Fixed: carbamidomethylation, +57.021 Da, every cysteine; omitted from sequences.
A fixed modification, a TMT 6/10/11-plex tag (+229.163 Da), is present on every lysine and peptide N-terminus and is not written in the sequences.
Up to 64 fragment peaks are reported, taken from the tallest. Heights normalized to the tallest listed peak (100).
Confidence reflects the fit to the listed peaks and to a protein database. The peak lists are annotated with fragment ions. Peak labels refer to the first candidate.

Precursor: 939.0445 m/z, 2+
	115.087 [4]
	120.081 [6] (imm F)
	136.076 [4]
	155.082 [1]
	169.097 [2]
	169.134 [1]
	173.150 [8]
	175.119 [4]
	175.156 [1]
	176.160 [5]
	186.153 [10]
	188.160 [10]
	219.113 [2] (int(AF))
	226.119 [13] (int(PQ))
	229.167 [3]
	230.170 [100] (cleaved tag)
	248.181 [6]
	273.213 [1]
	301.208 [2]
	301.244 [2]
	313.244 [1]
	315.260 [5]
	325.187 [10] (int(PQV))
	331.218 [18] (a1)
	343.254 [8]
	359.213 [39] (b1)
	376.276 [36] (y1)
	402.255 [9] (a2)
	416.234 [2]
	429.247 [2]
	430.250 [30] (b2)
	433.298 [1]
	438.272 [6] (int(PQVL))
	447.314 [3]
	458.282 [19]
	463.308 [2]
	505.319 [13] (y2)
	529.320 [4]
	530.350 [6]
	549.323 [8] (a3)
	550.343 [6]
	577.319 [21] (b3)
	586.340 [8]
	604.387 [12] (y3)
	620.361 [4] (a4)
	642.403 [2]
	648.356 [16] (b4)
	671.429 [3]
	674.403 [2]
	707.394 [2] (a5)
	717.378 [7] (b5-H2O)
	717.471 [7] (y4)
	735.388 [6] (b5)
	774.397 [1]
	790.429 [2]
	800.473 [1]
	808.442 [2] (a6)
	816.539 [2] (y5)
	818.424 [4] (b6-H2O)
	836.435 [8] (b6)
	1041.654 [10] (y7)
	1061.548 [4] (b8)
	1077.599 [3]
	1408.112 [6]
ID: EAFASTPQVLVEK
Confidence: 0.99
Mods: only the fixed ones
Formula: C80[13C]8H143N17[15N]2O25
Calculated mass: 1876.0712 Da
Error: +1.8 ppm
Share of listed intensity explained: 72%
Bonds covered: 11 of 12
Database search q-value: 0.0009
Source protein: Carbamoyl phosphate synthase arginine-specific large chain (EHUX00137_LOCUS19680, A0A7S3WED0)
Measured neutral mass: 1876.074 Da
Residues the ladder does not order: P7-Q8

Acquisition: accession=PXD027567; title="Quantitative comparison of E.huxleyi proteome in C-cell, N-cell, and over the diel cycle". The sample derives from Emiliania huxleyi. The digest was prepared with trypsin. Acquired on Q Exactive HF with HCD.